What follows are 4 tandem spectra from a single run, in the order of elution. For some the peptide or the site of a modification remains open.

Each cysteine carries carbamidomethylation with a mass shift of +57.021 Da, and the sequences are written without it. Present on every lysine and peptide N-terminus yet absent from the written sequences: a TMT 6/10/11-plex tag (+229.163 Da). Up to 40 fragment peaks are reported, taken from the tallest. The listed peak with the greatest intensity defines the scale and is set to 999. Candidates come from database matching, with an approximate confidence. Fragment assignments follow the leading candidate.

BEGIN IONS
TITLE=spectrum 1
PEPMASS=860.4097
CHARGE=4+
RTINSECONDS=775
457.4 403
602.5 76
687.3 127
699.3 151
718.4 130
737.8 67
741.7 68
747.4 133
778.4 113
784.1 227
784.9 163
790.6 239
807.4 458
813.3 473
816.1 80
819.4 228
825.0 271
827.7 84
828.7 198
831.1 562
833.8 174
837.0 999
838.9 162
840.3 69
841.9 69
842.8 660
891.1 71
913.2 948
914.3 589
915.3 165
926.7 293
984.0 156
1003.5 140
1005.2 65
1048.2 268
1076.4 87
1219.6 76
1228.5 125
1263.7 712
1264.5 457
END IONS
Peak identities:
687.3 → y6
913.2 → y8 +PE
457.4 → y8(2+)
737.8 → y14(2+)
926.7 → b12(2+)
1048.2 → b14(2+) +NE
1076.4 → b15(2+) +G
1228.5 → b18(2+) +SES
1263.7 → b19(2+) +A
914.3 → y8+i
Best candidate: QQNYQNSESGEKNEGSESAPEGQAQQR
How sure: 90%
Close rivals: n/a
Intensity explained: 34%
Protein match: Y-box-binding protein 1 (YBX1, P67809)
Protein positions: 159-185
Taxon: Homo sapiens

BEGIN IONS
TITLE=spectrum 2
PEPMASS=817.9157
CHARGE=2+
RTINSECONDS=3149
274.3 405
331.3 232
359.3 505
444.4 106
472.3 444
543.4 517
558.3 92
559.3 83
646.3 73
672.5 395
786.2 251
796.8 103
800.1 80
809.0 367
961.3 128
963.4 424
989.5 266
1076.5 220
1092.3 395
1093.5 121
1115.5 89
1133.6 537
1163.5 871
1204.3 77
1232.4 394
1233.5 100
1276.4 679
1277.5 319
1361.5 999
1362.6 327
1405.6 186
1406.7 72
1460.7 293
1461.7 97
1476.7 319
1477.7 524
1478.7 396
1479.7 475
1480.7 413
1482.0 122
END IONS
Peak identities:
274.3 → y2 +VR
646.3 → y6
963.4 → y9 +D[-18.0106]GY
1092.3 → y10 +E
1163.5 → y11 +A
1276.4 → y12 +L
359.3 → b1 +E
472.3 → b2 +L
543.4 → b3 +A
672.5 → b4 +E
989.5 → b7 +D[-18.0106]GY
1076.5 → b8 +S
1133.6 → b9 +G
1232.4 → b10 +V
1361.5 → b11 +E
1460.7 → b12 +V
1115.5 → b9-H2O
331.3 → a1
444.4 → a2
1204.3 → a10
809.0 → p-H2O(2+)
1233.5 → b10+i
1277.5 → y12+i
1362.6 → b11+i
1461.7 → b12+i
Best candidate: ELAED[-18.0106]GYSGVEVR
How sure: 85%
Close rivals: something unlisted [15%]
Intensity explained: 73%
Protein match: Small ribosomal subunit protein uS3 (RPS3, P23396)
Protein positions: 28-40
Taxon: Homo sapiens

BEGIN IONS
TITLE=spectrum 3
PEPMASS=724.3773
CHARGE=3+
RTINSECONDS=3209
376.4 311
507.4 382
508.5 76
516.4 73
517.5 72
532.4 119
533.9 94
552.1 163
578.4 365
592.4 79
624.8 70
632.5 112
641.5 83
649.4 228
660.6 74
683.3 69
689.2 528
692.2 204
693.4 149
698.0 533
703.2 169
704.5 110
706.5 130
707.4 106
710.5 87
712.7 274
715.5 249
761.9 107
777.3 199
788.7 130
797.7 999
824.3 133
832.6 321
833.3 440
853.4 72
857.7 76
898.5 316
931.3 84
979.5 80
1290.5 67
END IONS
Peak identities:
376.4 → y1 +K
507.4 → y2 +M
578.4 → y3 +A
649.4 → y4 +A
592.4 → b3 +QAY
979.5 → b7
533.9 → b8(2+) +S
641.5 → b10(2+) +SQ
698.0 → b11(2+) +I
761.9 → b12(2+) +Q
797.7 → b13(2+) +A
833.3 → b14(2+) +A
898.5 → b15(2+) +M
689.2 → b11-H2O(2+)
788.7 → b13-H2O(2+)
632.5 → b10-H2O(2+) or y4-NH3
508.5 → y2+i
Best candidate: QAYTGNN[+0.9840]SSQIQAAMK
How sure: 55%
Close rivals: QAYTGN[+0.9840]NSSQIQAAMK [40%]
The site of the modification is ambiguous.
Protein match: Mitochondrial import receptor subunit TOM70 (TOMM70, O94826)
Protein positions: 448-463
Taxon: Homo sapiens

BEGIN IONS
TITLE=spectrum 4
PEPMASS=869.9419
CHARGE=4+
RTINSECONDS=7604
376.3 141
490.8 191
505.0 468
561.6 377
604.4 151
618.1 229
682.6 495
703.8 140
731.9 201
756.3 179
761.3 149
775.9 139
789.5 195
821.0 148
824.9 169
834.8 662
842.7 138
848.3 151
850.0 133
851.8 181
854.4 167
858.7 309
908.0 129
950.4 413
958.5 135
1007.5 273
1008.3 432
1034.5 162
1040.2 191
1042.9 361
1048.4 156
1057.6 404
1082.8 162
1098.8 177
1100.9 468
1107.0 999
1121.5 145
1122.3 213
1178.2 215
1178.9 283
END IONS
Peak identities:
376.3 → y1 +K
604.4 → y3 +VE
950.4 → y15(2+)
1057.6 → y17(2+) +VN[+0.9840]
1122.3 → y18(2+) +E
1178.9 → y19(2+) +I
908.0 → y22(3+) +DHL
756.3 → b6
1121.5 → b9 +DHL
561.6 → b9(2+)
618.1 → b10(2+) +I
682.6 → b11(2+) +E
731.9 → b12(2+) +V
789.5 → b13(2+) +N[+0.9840]
958.5 → b25(3+)
1048.4 → y17-H2O(2+)
505.0 → y2 or b8(2+)
1008.3 → b8 or y16(2+)
1034.5 → b27(3+) or y26-H2O(3+)
Best candidate: AGVLADDHLIEVN[+0.9840]GENVEDASHEEVVEK
How sure: 95%
Close rivals: n/a
Intensity explained: 47%

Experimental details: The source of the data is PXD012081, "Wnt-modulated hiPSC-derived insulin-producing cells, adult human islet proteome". Organism: Homo sapiens. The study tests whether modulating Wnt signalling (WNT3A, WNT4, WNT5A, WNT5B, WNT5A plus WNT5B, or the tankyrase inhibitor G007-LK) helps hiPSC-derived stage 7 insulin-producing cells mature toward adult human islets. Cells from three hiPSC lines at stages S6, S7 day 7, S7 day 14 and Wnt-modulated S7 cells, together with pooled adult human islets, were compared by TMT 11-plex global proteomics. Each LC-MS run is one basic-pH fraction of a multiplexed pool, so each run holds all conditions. Sample conditions: run type: fraction series; material: hiPSC-derived pancreatic endocrine cells and adult pancreatic islets (mixed in TMT pool); extract: basic pH reversed-phase peptide fraction. The protease used was trypsin. Fragmentation was carried out by CID, with Orbitrap Fusion as the instrument. Low-resolution MS/MS; allow 0.5 m/z on fragment masses.